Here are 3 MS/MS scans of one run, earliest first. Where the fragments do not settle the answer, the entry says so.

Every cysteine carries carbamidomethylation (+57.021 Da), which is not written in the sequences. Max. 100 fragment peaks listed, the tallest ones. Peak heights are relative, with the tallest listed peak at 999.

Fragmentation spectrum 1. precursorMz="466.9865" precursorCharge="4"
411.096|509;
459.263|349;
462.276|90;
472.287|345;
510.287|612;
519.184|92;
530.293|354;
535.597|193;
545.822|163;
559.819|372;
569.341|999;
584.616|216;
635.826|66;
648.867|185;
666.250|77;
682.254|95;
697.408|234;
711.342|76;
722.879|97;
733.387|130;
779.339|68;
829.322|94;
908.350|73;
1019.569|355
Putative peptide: LFCDKDYPEKPPTVR (0.95)
Chemical formula: C84H129N21O25S | Intensity explained: 36% | Stretches of unproven order: D4-D6, P8-K10, P12-R15
Peak labels:
- y8^2, 462.276
- y4, 472.287
- internal CDKD, 519.184
- y13^3, 535.597
- y5, 569.341
- y14^3, 584.616
- y12^2, 722.879
- b6, 779.339

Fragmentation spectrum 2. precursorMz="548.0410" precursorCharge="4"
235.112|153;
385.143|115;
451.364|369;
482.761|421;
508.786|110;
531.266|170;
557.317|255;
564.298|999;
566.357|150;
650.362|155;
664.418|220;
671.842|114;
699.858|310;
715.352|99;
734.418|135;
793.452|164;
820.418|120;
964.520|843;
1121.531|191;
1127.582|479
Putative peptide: DKISISFGDVYGNEVYVKR (0.90)
Chemical formula: C99H153N25O31 | Intensity explained: 62% | Stretches of unproven order: D1-F7, G8-V10, G12-N13, V15-R19
Peak labels:
- y8^2, 482.761
- y9^2, 564.298
- y5, 664.418
- y12^2, 699.858
- y6, 793.452
- y8, 964.520
- y9, 1127.582

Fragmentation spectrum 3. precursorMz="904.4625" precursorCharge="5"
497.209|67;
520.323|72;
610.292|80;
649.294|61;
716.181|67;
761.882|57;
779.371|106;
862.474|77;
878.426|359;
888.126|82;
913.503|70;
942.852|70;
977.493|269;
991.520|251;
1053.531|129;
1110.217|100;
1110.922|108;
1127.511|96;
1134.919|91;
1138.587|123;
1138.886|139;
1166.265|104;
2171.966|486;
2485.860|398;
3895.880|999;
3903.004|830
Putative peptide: unknown

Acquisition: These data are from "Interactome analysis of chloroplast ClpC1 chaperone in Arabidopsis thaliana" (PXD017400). The biological source of the sample is Arabidopsis thaliana. Conditions of this sample: material: rosette leaf, StrepTactin affinity eluate. Protease: trypsin. Source instrument: Q Exactive.